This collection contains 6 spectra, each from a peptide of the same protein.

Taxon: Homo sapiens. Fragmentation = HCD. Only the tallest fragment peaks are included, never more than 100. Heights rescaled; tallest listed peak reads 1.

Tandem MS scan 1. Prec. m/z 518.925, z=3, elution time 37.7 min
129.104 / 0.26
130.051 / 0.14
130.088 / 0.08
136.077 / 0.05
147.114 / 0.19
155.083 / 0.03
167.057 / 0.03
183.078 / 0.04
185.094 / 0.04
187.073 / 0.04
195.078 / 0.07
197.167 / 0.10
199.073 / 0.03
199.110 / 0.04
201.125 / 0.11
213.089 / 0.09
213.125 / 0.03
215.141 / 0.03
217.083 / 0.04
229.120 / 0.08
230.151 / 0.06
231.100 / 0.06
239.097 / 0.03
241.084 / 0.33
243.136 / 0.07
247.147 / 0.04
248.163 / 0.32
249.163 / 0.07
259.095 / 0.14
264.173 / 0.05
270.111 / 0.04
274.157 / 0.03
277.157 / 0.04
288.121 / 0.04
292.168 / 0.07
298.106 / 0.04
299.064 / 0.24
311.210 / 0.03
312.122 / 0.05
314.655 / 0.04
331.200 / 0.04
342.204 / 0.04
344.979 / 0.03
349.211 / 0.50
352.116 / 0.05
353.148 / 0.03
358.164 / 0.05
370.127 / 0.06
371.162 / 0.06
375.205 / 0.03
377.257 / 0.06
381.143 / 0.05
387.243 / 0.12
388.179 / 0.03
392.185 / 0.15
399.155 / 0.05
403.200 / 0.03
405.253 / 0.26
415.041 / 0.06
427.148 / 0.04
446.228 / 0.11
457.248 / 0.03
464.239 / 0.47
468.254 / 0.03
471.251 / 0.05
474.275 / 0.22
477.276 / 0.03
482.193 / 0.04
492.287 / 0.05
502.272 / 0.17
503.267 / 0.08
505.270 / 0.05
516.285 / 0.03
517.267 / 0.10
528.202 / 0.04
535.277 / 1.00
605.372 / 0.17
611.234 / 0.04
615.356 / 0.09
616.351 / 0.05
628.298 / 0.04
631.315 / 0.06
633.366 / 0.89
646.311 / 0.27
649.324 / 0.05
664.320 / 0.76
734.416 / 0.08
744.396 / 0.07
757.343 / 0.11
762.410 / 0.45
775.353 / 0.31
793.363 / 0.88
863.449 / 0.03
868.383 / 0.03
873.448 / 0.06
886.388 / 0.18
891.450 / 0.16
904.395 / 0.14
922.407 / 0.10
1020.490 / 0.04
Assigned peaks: 147.114 y1 | 248.163 y2 | 349.211 y3 | 464.239 y4 | 535.277 y5 | 664.320 y6 | 793.363 y7 | 922.407 y8 | 292.168 b2 | 405.253 b3 | 633.366 b5 | 762.410 b6 | 891.450 b7 | 446.228 b7++ | 1020.490 b8 | 129.104 y1-H2O | 130.088 y1-NH3 | 230.151 y2-H2O | 331.200 y3-H2O | 517.267 y5-H2O | 646.311 y6-H2O | 775.353 y7-H2O | 388.179 y7-H2O++ | 904.395 y8-H2O | 274.157 b2-H2O | 387.243 b3-H2O | 502.272 b4-H2O | 615.356 b5-H2O | 744.396 b6-H2O | 873.448 b7-H2O | 264.173 a2 | 377.257 a3 | 605.372 a5 | 734.416 a6 | 187.073 int(AD) | 199.073 int(DT-H2O) | 201.125 int(LD-CO) | 215.141 int(LE-CO) | 217.083 int(DT) | 229.120 int(LD) | 231.100 int(EE-CO) | 241.084 int(EE-H2O) | 243.136 int(LE) | 249.163 int(YL-CO) | 259.095 int(EE) | 270.111 int(ADT-H2O) | 277.157 int(YL) | 288.121 int(ADT) | 342.204 int(LDL) | 358.164 int(DLE) | 392.185 int(YLD) | 471.251 int(LDLE) | 505.270 int(YLDL) | 136.077 Y immonium
Call: KYLDLEEEADTTK, confident

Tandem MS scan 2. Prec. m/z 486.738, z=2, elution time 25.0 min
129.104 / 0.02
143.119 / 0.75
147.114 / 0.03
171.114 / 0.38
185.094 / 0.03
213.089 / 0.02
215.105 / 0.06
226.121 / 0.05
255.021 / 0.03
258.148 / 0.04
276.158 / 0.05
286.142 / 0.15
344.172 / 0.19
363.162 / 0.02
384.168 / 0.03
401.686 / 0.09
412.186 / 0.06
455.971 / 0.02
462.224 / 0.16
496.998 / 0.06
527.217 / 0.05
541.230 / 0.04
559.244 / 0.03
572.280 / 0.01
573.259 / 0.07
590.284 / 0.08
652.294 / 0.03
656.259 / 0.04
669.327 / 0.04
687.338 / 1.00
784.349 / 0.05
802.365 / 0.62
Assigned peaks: 147.114 y1 | 276.158 y2 | 462.224 y4 | 590.284 y5 | 687.338 y6 | 344.172 y6++ | 802.365 y7 | 401.686 y7++ | 171.114 b2 | 286.142 b3 | 129.104 y1-H2O | 573.259 y5-NH3 | 669.327 y6-H2O | 784.349 y7-H2O | 143.119 a2 | 258.148 a3 | 185.094 int(DP-CO) | 213.089 int(DP) | 215.105 int(VD) | 226.121 int(PQ) | 412.186 int(PQGE) | 541.230 int(PQGEE)
Call: AVDPQGEEK, confident

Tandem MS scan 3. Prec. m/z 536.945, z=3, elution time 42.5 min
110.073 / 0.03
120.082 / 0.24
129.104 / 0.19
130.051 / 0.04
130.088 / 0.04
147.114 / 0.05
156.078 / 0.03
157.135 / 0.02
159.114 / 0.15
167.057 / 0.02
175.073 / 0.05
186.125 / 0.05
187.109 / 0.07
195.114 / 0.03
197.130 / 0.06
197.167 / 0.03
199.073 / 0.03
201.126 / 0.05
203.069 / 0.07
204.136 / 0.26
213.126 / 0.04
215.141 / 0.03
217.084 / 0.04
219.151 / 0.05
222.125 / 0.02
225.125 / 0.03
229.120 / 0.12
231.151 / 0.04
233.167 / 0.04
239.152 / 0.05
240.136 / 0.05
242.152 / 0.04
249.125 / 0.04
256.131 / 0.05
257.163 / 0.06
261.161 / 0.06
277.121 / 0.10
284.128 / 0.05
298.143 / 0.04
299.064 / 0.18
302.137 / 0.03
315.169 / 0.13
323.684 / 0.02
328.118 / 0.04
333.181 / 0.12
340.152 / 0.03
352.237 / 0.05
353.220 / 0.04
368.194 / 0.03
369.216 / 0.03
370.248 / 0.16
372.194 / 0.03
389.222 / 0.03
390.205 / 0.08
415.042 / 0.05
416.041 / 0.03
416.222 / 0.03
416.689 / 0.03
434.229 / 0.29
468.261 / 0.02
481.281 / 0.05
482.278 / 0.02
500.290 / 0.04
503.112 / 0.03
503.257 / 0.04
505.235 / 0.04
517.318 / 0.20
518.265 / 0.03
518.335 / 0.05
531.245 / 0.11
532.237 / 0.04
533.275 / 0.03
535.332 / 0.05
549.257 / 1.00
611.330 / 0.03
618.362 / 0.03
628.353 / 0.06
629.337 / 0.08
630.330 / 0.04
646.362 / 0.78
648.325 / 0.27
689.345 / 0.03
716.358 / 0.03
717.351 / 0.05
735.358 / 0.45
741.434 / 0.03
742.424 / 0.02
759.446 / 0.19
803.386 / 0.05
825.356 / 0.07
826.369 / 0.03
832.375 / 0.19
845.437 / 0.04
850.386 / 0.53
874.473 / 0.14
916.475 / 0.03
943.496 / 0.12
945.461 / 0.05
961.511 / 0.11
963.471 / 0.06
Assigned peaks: 147.114 y1 | 204.136 y2 | 333.181 y3 | 434.229 y4 | 549.257 y5 | 648.325 y6 | 735.358 y7 | 850.386 y8 | 963.471 y9 | 257.163 b2 | 370.248 b3 | 517.318 b4 | 646.362 b5 | 323.684 b5++ | 759.446 b6 | 874.473 b7 | 961.511 b8 | 129.104 y1-H2O | 130.088 y1-NH3 | 186.125 y2-H2O | 187.109 y2-NH3 | 315.169 y3-H2O | 531.245 y5-H2O | 717.351 y7-H2O | 832.375 y8-H2O | 416.689 y8-H2O++ | 945.461 y9-H2O | 239.152 b2-H2O | 240.136 b2-NH3 | 352.237 b3-H2O | 353.220 b3-NH3 | 500.290 b4-NH3 | 628.353 b5-H2O | 629.337 b5-NH3 | 741.434 b6-H2O | 742.424 b6-NH3 | 943.496 b8-H2O | 618.362 a5 | 175.073 int(DS-CO) | 199.073 int(DT-H2O) | 201.126 int(ID-CO) | 203.069 int(DS) | 217.084 int(DT) | 229.120 int(ID) | 233.167 int(LF-CO) | 242.152 int(QL) | 249.125 int(FE-CO) | 261.161 int(LF) | 277.121 int(FE) | 284.128 int(DSV-H2O) | 302.137 int(DSV) | 372.194 int(LFE-H2O) | 389.222 int(QLF) | 390.205 int(LFE) | 505.235 int(FEID) | 518.265 int(QLFE) | 120.082 F immonium
Call: KQLFEIDSVDTEGK, confident

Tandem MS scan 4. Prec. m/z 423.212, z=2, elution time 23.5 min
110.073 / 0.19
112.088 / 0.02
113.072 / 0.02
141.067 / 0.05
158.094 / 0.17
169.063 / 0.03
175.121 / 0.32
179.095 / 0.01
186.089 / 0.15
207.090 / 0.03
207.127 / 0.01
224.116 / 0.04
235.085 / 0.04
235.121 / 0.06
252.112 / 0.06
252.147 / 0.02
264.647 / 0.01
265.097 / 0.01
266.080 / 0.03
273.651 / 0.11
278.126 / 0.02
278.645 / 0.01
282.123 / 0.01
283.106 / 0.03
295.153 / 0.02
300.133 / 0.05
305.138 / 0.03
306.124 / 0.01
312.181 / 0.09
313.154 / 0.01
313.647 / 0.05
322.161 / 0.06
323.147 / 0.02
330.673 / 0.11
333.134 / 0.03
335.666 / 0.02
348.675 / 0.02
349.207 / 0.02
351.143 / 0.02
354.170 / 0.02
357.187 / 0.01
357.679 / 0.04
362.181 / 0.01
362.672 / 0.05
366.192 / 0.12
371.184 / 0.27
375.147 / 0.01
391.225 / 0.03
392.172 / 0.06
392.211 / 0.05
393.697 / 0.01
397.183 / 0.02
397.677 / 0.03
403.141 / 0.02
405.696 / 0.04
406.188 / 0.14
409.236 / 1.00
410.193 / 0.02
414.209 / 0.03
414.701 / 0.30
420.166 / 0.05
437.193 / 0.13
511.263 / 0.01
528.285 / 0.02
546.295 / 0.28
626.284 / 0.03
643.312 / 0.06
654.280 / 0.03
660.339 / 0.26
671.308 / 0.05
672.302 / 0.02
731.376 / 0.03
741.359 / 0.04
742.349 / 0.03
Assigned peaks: 175.121 y1 | 312.181 y2 | 409.236 y3 | 546.295 y4 | 273.651 y4++ | 660.339 y5 | 330.673 y5++ | 731.376 y6 | 366.192 y6++ | 186.089 b2 | 300.133 b3 | 437.193 b4 | 671.308 b6 | 295.153 y2-NH3 | 391.225 y3-H2O | 392.211 y3-NH3 | 528.285 y4-H2O | 643.312 y5-NH3 | 322.161 y5-NH3++ | 357.679 y6-NH3++ | 169.063 b2-NH3 | 282.123 b3-H2O | 283.106 b3-NH3 | 420.166 b4-NH3 | 654.280 b6-NH3 | 158.094 a2 | 414.209 precursor-H2O++ | 414.701 precursor-NH3++ | 207.127 int(HP-CO) | 224.116 int(NH-CO) | 235.121 int(HP) | 252.112 int(NH) | 323.147 int(ANH) | 110.073 H immonium | 112.088 R-NH3 immonium
Call: NANHPHR, confident

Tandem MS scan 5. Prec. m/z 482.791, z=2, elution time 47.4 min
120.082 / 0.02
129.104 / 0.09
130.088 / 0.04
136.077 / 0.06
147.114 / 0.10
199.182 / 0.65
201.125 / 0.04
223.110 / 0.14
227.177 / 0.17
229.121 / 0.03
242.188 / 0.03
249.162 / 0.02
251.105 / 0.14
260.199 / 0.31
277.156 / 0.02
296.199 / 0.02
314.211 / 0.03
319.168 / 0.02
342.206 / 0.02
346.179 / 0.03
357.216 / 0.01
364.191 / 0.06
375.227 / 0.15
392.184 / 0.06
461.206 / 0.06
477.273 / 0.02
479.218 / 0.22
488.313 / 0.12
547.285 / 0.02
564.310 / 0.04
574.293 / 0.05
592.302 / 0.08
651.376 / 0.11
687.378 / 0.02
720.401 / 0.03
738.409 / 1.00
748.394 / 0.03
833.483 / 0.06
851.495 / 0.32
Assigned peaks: 147.114 y1 | 260.199 y2 | 375.227 y3 | 488.313 y4 | 651.376 y5 | 738.409 y6 | 851.495 y7 | 227.177 b2 | 314.211 b3 | 477.273 b4 | 129.104 y1-H2O | 130.088 y1-NH3 | 242.188 y2-H2O | 357.216 y3-H2O | 720.401 y6-H2O | 833.483 y7-H2O | 296.199 b3-H2O | 687.378 b6-H2O | 199.182 a2 | 201.125 int(LS) | 223.110 int(SY-CO) | 229.121 int(LD) | 249.162 int(YL-CO) | 251.105 int(SY) | 277.156 int(YL) | 342.206 int(LDL) | 346.179 int(LSY-H2O) | 364.191 int(LSY) | 392.184 int(YLD) | 479.218 int(SYLD) | 136.077 Y immonium
Call: ILSYLDLK, confident

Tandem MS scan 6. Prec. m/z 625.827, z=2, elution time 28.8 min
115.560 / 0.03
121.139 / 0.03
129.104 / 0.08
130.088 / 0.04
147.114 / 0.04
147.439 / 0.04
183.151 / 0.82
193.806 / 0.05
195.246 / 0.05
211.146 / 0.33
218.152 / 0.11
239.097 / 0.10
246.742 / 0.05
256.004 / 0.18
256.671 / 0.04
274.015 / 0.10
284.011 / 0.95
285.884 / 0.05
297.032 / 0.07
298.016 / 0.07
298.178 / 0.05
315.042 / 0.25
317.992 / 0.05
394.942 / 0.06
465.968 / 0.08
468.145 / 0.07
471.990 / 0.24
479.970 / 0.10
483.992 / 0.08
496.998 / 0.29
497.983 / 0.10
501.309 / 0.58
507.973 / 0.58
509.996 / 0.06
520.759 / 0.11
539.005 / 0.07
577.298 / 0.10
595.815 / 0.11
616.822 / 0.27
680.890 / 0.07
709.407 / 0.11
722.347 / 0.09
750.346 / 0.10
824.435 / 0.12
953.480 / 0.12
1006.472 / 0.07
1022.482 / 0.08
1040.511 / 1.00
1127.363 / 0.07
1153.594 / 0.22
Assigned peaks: 147.114 y1 | 218.152 y2 | 501.309 y5 | 709.407 y7 | 824.435 y8 | 953.480 y9 | 1040.511 y10 | 520.759 y10++ | 1153.594 y11 | 577.298 y11++ | 211.146 b2 | 298.178 b3 | 750.346 b7 | 129.104 y1-H2O | 130.088 y1-NH3 | 183.151 a2 | 616.822 precursor-H2O++
Call: PLSEDAHPSVAK, confident

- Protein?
  BAG family molecular chaperone regulator 5 (BAG5, Q9UL15).

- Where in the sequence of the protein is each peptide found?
  KQLFEIDSVDTEGK (48-61), NANHPHR (85-91), PLSEDAHPSVAK (174-185), KYLDLEEEADTTK (254-266), AVDPQGEEK (411-419), ILSYLDLK (434-441).

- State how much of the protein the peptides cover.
  63 of 447 amino acid residues (14%).